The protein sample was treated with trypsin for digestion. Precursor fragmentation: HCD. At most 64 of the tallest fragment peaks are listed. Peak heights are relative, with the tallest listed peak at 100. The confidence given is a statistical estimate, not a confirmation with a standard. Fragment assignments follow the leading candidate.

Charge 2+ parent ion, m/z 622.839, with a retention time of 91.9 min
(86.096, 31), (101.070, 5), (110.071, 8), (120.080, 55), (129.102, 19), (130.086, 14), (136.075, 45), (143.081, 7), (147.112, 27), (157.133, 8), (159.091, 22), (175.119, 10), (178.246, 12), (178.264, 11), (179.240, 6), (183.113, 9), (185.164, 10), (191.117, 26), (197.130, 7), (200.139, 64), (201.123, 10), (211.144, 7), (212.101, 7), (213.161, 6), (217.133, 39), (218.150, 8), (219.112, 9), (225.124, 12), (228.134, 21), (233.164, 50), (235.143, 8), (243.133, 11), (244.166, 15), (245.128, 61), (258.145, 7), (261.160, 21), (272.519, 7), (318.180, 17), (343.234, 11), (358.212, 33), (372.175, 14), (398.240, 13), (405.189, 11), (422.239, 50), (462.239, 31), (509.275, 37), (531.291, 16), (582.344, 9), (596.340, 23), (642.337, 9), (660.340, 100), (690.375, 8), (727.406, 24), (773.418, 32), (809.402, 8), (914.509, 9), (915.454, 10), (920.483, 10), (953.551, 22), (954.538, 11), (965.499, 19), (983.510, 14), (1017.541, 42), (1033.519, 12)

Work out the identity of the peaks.
86.096: imm(L/I), 120.080: imm(F), 129.102: y1-H2O, 130.086: y1-NH3, 147.112: y1, 200.139: a2, 201.123: y2-NH3, 218.150: y2, 228.134: b2, 358.212: int. LPF, 398.240: y4-CH4SO, 462.239: y4, 509.275: y9++, 596.340: y6-CH4SO, 642.337: y6-H2O, 660.340: y6, 773.418: y7, 920.483: y8, 953.551: y9-CH4SO, 1017.541: y9

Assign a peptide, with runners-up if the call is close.
NLPFLPTPM[Oxidation]AK
Reliability: very high
Lower-ranked matches: n/a

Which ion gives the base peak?
That peak, m/z 660.340, is y6: the last 6 residues (PTPMAK), charge 1+.

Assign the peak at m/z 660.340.
m/z 660.340, ion y6, the last 6 residues (PTPMAK), charge 1+.

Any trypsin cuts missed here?
Missed cleavages: none.